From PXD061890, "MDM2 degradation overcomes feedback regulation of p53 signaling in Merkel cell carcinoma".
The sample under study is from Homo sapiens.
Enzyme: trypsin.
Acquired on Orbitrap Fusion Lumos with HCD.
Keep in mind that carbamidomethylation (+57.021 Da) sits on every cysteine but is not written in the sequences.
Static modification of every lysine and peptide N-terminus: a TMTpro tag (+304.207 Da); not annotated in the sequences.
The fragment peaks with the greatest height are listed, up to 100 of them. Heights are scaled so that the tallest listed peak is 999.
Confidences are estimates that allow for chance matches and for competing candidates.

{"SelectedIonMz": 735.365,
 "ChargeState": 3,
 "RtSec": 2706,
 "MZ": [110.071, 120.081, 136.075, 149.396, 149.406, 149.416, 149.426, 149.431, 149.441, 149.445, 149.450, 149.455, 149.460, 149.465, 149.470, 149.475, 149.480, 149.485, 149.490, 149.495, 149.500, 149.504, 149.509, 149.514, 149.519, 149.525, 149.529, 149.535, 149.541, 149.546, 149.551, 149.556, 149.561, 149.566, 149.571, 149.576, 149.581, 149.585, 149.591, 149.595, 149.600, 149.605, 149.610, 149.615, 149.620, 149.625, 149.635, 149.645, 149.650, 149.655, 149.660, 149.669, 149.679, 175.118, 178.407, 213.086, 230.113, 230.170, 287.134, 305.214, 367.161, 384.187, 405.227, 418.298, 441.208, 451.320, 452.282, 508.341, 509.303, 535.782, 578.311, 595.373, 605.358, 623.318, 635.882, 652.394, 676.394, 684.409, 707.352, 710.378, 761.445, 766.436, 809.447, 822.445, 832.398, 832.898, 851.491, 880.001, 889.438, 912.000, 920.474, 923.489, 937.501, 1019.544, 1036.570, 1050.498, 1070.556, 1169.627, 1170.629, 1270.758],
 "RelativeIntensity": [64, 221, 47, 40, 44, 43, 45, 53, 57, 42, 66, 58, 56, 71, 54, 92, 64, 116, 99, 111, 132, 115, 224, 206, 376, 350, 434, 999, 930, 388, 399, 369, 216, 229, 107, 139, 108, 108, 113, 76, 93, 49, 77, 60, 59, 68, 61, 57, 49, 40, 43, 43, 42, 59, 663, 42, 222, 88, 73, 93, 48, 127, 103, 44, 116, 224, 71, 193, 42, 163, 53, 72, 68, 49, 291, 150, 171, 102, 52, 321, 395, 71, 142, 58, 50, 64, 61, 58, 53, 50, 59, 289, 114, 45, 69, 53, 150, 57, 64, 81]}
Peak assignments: no ion series assigned
Possible sequences: no peptide assigned
Measured neutral mass: 2203.073 Da